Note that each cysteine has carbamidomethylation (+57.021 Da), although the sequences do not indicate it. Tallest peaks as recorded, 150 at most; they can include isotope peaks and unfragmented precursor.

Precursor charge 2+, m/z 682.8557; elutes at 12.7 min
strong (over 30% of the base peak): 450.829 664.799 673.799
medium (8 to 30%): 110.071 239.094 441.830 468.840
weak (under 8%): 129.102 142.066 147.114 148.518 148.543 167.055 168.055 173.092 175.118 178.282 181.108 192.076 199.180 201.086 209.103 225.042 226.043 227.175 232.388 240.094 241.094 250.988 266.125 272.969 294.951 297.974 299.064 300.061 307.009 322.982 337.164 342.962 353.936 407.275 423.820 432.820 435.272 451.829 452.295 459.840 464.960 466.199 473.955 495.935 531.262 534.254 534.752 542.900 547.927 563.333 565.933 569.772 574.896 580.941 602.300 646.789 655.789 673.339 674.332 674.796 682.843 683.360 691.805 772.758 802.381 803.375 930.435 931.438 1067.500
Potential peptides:
  LIAHQEAAANNGR (confidence 0.90)
Calculated mass: 1363.6957 Da
Precursor mass error: +0.9 ppm
Explained intensity: 15%
Measured neutral mass: 1363.697 Da
Residues whose order the peaks leave open: A9-G12
Peak annotations:
ion	m/z
imm. H	110.071
y(9)	930.435
y(8)	802.381
a(2)	199.180
y(7)	673.339
b(2)	227.175
b(4)	435.272
a(4)	407.275
y(10) 2+	534.254
y(9) isotope	931.438
y(11) 2+	569.772
y(1)	175.118
y(6)	602.300
y(5)	531.262
y(10)	1067.500
y(10) 2+ isotope	534.752
b(5)	563.333

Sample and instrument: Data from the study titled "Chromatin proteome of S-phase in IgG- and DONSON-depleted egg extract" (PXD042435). The sample was prepared from Xenopus laevis. Sample conditions: material: egg extract replicating chromatin; fraction: band 08. The digesting enzyme was trypsin. What were the spectra measured on? Orbitrap Fusion Lumos.